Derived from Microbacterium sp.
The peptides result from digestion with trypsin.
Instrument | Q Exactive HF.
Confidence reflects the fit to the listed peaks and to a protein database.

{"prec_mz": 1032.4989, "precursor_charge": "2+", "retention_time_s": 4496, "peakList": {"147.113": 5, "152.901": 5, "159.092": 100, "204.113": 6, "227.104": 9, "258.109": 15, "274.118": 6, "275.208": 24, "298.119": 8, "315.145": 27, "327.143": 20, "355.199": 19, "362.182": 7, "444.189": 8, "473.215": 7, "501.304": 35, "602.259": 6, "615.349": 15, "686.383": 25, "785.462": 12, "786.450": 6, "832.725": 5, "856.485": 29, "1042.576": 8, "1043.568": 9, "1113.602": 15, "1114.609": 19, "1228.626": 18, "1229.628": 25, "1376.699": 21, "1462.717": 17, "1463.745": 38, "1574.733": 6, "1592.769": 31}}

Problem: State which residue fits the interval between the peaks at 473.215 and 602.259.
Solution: The step is 129.044; glutamate (E) has residue mass 129.043 and matches it.

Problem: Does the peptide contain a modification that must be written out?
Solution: None to report.

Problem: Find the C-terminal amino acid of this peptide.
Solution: Lysine (K)

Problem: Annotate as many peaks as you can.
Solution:
y1 +K: 147.113
y2 +K: 275.208
y4 +PE: 501.304
y5 +N: 615.349
y6 +A: 686.383
y7 +V: 785.462
y8 +A: 856.485
y9 +W: 1042.576
y10 +A: 1113.602
y11 +D: 1228.626
y13 +SF: 1462.717
b4: 473.215
b5 +E: 602.259
y14-NH3: 1574.733
b3-H2O: 327.143
internal PE: 227.104
internal QE: 258.109
internal SW: 274.118
internal WQ: 315.145
internal PEK: 355.199
internal WQE: 444.189
imm(W): 159.092
y10 iso1: 1114.609
y11 iso1: 1229.628

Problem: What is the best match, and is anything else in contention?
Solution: ASWQESFDAWAVANPEKK
Probability: 0.99